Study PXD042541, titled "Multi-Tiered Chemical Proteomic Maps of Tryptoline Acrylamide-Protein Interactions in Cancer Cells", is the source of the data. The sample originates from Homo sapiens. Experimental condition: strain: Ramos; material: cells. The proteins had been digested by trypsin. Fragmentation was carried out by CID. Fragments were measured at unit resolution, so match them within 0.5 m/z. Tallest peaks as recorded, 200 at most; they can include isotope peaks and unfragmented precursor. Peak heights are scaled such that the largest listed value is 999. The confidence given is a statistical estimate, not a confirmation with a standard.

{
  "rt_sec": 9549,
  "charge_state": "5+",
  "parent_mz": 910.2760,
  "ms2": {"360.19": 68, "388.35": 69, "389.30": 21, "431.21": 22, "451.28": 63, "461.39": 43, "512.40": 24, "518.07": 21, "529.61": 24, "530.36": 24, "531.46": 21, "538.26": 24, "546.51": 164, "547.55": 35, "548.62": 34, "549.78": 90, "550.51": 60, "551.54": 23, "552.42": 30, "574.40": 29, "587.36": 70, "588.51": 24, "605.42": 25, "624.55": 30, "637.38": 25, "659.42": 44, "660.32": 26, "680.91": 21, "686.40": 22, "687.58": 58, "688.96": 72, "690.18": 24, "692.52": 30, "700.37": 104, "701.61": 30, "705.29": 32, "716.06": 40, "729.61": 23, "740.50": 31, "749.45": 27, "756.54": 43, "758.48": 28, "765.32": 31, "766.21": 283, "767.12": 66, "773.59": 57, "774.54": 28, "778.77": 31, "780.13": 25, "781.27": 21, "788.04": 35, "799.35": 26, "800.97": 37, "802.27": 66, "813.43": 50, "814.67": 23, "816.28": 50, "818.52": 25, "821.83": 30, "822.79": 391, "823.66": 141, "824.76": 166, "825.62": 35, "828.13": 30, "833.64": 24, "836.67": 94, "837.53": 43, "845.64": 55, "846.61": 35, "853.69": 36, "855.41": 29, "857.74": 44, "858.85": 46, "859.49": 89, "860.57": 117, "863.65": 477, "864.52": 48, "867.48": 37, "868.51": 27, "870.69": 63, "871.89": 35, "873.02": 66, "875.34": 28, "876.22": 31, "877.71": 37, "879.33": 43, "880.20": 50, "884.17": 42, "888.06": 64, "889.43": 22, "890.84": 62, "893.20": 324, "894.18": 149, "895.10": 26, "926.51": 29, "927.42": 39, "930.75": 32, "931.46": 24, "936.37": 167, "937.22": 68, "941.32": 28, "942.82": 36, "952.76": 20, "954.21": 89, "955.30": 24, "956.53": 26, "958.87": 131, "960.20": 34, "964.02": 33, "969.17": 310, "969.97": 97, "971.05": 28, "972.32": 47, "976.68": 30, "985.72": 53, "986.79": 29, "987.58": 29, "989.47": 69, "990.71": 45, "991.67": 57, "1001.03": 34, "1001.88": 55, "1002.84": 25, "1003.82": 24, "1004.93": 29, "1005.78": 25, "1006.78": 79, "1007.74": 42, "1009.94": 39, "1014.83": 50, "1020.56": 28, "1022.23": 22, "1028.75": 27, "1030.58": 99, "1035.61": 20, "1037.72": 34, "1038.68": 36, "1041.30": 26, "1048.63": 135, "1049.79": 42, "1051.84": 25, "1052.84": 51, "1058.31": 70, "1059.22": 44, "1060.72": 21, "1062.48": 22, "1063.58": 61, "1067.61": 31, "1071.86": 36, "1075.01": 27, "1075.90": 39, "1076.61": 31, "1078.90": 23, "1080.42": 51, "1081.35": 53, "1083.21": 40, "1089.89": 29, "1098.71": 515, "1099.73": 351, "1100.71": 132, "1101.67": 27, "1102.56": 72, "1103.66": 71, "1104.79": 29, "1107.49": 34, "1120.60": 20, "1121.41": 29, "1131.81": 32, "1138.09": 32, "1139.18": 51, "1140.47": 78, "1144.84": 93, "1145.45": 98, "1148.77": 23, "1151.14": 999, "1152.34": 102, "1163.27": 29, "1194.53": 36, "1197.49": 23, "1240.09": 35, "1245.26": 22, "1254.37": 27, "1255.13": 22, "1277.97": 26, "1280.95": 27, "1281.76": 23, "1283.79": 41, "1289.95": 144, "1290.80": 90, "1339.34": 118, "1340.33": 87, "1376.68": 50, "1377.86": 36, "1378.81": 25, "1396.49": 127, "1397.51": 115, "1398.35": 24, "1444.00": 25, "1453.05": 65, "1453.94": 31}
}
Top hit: IDSYQEPFTHSAPESIPDTFEDAVNILK[TMTpro]PSTIIGVAGAGR
Chance of being right: 0.90
Mods: a TMTpro tag on K28
Chemical formula: C197[13C]7H317N49[15N]2O66
Monoisotopic mass: 4546.3192 Da
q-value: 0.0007
Protein match: NAD-dependent malic enzyme, mitochondrial (ME2, P23368)
Fragment annotation:
ion	m/z
y4+	360.19
y5+	431.21
y6+	530.36
y12++	549.78
y7+	587.36
y7+ iso1	588.51
y8+	700.37
y13++	766.21
y14++	822.79
y16++	936.37
y12+	1098.71
y12+ iso1	1099.73
b23++	1289.95
b24++	1339.34
b12+	1376.68
b12+ iso1	1377.86
b25++	1396.49